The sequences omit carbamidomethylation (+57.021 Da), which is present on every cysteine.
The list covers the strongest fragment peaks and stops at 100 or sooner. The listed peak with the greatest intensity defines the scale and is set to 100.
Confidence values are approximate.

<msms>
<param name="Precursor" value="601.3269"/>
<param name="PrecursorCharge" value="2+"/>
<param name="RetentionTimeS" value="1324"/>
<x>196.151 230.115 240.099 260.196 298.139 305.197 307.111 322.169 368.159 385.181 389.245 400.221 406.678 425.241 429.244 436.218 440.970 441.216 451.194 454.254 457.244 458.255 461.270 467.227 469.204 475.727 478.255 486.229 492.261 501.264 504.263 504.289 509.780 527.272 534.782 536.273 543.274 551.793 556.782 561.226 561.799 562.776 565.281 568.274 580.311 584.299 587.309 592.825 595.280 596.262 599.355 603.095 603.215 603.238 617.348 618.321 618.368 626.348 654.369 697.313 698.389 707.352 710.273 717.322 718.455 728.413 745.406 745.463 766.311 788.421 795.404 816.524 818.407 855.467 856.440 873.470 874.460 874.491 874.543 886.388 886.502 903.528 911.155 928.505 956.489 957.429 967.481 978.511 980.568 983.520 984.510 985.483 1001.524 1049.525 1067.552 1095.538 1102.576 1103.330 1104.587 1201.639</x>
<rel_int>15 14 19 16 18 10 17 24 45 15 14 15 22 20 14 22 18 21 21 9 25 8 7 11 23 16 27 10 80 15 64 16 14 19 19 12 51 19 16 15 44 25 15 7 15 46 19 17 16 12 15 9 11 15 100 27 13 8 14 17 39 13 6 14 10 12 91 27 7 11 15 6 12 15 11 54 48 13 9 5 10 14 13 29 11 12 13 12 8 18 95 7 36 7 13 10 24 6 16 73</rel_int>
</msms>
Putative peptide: VTQQQLDELK, probability 99%
PTMs: none; Calculated monoisotopic mass: 1200.6350 Da; Precursor error: +3.5 ppm; Explained intensity: 42%; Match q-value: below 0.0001; Observed mass: 1200.639 Da; Residues the ladder does not order: L9-K10
Peak labels:
260.196,y2
385.181,int(QQQ)
389.245,y3
429.244,a4
457.244,b4
486.229,int(TQQQ)
492.261,y8-H2O++
501.264,y8++
504.263,y4
543.274,y9-NH3++
551.793,y9++
568.274,b5-NH3
617.348,y5
698.389,b6
745.406,y6
795.404,b7-H2O
855.467,y7-H2O
856.440,y7-NH3
873.470,y7
983.520,y8-H2O
984.510,y8-NH3
1001.524,y8
1102.576,y9
1201.639,precursor

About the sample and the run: This one is from Brucella abortus. Proteins were subjected to digestion with trypsin. The mass spectrometer used for acquisition was timsTOF Pro.